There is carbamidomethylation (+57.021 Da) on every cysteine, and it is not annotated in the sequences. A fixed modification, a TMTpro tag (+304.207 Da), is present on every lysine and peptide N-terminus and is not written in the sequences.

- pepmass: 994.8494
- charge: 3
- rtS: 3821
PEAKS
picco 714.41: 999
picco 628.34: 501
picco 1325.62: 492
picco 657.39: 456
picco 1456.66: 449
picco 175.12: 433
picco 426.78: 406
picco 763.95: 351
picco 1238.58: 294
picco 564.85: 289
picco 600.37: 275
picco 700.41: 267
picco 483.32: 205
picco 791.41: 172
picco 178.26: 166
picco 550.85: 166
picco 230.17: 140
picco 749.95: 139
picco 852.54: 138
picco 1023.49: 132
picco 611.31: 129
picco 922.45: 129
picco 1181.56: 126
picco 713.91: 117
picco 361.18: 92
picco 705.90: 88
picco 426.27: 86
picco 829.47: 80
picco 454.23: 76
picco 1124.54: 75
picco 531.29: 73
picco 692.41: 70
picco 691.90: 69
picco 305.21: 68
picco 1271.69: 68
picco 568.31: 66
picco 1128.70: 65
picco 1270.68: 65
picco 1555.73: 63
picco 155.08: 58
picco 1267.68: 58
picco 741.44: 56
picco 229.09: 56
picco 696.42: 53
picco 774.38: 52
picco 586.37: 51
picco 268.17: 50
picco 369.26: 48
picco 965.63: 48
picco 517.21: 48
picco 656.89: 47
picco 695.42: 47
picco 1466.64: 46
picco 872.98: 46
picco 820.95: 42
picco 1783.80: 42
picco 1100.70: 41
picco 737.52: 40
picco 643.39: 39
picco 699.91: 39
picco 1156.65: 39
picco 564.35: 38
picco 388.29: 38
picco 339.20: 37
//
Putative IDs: {"KDLYANNVMSGGTTMYPGIADR": "near certain"}
Calculated mass: 2981.5236 Da
Mass error: +0.9 ppm
Explained intensity: 78%
Bonds covered: 19 of 21
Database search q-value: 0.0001
From protein: Actin, alpha skeletal muscle (Acta1, P68134)
Residues: 293-314
Taxon: Mus musculus
Observed mass: 2981.526 Da
Stretches of unproven order: G18-I19, A20-D21
Ions assigned: 175.12 y1, 361.18 y3, 531.29 y5, 628.34 y6, 791.41 y7, 922.45 y8, 1023.49 y9, 1124.54 y10, 1181.56 y11, 1238.58 y12, 1325.62 y13, 1456.66 y14, 1555.73 y15, 1783.80 y17, 737.52 b1, 369.26 b1^2, 852.54 b2, 426.78 b2^2, 965.63 b3, 483.32 b3^2, 1128.70 b4, 564.85 b4^2, 600.37 b5^2, 657.39 b6^2, 714.41 b7^2, 763.95 b8^2, 829.47 b9^2, 872.98 b10^2, 611.31 y6-NH3, 774.38 y7-NH3, 705.90 b7-NH3^2, 820.95 b9-NH3^2, 1100.70 a4, 155.08 PG internal, 229.09 NN internal, 268.17 PGI internal, 339.20 PGIA internal, 454.23 PGIAD internal, 305.21 intact tag

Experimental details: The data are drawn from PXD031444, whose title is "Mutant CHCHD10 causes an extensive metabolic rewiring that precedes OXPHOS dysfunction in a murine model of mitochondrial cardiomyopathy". Origin (species): Mus musculus. The sample: material: heart. The enzyme used for digestion was trypsin. The fragmentation method was HCD, and the measurements were made on Orbitrap Fusion Lumos.